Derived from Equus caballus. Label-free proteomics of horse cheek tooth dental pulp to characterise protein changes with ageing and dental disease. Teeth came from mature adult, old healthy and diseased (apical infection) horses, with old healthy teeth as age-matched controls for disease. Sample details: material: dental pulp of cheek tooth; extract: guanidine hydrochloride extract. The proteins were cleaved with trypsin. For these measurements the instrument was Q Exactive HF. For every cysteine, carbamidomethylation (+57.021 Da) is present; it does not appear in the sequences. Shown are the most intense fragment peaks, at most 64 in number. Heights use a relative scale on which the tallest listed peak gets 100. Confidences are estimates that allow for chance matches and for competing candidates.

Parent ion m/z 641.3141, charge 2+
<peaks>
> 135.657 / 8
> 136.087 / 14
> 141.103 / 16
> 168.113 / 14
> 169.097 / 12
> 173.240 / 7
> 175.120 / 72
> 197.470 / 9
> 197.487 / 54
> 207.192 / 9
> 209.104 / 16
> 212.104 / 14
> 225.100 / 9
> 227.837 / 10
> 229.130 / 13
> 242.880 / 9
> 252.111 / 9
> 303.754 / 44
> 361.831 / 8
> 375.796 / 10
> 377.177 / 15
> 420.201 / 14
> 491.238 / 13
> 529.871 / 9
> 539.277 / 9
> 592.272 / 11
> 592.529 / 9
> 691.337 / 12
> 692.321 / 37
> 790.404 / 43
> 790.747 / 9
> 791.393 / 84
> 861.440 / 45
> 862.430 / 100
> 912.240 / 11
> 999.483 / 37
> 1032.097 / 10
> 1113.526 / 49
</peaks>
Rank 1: APNHAVVSQ(+0.98)SDR, 85%
Elemental formula: C52H84N18O20
Theoretical neutral mass: 1280.6109 Da
Backbone bonds with an ion: 7 of 11
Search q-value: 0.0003
Source protein: Lactotransferrin (LTF, O77811)
Position in protein: 598-609
Neutral mass: 1280.614 Da
Residues the ladder does not order: A1-P2, V7-Q9, S10-D11
Annotated peaks: a_2 (141.103), b_2 (169.097), y_1 (175.120), internal-HA (209.104), internal-PN (212.104), internal-NH (252.111), y_3 (377.177), b_4 (420.201), b_5 (491.238), y_6 (692.321), y_7 (791.393), y_8 (862.430), y_9 (999.483), y_10 (1113.526)